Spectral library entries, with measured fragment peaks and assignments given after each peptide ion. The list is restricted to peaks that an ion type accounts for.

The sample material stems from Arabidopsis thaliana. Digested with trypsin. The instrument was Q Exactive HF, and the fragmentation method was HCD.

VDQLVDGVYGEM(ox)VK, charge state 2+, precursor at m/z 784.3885
101.071		0.20 imm Q
129.102		0.12 y1-H2O
136.076		0.17 imm Y
147.113		0.20 y1
215.103		0.14 b2
244.093		0.24 int. DQ
343.161		1.00 b3
357.175		0.21 int. DQL
456.243		0.67 b4
579.277		0.17 y5
727.362		0.12 b7
742.347		0.22 y6
898.432		0.38 y8
1013.461		0.92 y9
1112.523		0.43 y10
Confidence in the match: 99%

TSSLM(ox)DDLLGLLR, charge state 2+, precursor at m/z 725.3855
161.092		0.16 a2
171.076		0.24 b2-H2O
175.120		0.98 y1
189.087		0.28 b2
258.108		0.32 b3-H2O
288.202		0.54 y2
458.309		1.00 y4
571.391		0.25 y5
684.481		0.26 y6
914.527		0.76 y8
1061.562		0.79 y9
Confidence in the match: 99%